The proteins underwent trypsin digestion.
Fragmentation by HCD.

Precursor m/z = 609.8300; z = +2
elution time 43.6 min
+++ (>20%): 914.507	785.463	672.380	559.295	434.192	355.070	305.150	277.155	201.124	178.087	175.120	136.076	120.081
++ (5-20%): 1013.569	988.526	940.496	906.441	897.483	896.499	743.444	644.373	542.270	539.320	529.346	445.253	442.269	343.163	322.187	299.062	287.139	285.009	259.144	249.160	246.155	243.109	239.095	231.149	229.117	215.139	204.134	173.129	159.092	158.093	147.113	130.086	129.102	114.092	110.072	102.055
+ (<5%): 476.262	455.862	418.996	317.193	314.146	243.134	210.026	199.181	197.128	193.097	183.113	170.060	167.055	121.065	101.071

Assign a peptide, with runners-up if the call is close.
(ac)-YVELINQAAR
Confidence: very strong

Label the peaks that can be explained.
175.120 -> y1 +R | 246.155 -> y2 +A | 317.193 -> y3 +A | 445.253 -> y4 +Q | 559.295 -> y5 +N | 672.380 -> y6 +I | 785.463 -> y7 +L | 914.507 -> y8 +E | 1013.569 -> y9 +V | 305.150 -> b2 +(ac)-YV | 434.192 -> b3 +E | 158.093 -> y1-17 | 542.270 -> y5-17 | 896.499 -> y8-18 | 897.483 -> y8-17 | 287.139 -> b2-18 | 178.087 -> a1 | 277.155 -> a2 | 201.124 -> int VE-28 | 215.139 -> int EL-28 | 229.117 -> int VE | 243.109 -> int NQ | 243.134 -> int EL | 314.146 -> int NQA | 101.071 -> imm(Q) | 102.055 -> imm(E) | 136.076 -> imm(Y)